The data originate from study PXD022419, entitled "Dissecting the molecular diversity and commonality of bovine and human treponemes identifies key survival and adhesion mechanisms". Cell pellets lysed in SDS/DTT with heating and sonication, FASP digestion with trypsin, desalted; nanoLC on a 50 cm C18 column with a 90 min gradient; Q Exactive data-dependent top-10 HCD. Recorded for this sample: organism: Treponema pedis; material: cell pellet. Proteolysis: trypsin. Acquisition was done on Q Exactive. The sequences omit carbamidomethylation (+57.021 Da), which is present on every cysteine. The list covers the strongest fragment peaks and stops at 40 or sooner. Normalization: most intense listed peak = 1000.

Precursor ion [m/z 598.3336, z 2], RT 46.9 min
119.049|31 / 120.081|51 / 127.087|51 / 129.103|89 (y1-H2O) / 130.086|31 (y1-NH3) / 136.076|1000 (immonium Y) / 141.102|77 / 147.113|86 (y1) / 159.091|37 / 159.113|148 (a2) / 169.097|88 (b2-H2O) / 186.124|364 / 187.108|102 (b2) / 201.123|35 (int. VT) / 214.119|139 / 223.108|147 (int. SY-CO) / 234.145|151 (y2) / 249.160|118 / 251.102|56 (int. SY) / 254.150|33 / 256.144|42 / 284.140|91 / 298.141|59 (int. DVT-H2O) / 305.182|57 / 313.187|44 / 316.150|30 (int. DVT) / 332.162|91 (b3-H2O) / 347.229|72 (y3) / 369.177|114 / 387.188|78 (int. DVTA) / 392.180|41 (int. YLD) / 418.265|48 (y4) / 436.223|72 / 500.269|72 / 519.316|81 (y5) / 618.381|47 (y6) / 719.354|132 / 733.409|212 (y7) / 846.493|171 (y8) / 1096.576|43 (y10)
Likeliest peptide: VSYLDVTAISK (0.99)
Mods: none; Elemental formula: C54H90N12O18; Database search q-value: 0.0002; Protein: Large ribosomal subunit protein uL3 (rplC, S5ZXC4); Measured neutral mass: 1194.653 Da; Order taken from the database: none
Likely interfering peptide: NVVYPWMSAK (2+), giving b2 214.119, y3 305.182, b3 313.187, y4 436.223, y6 719.354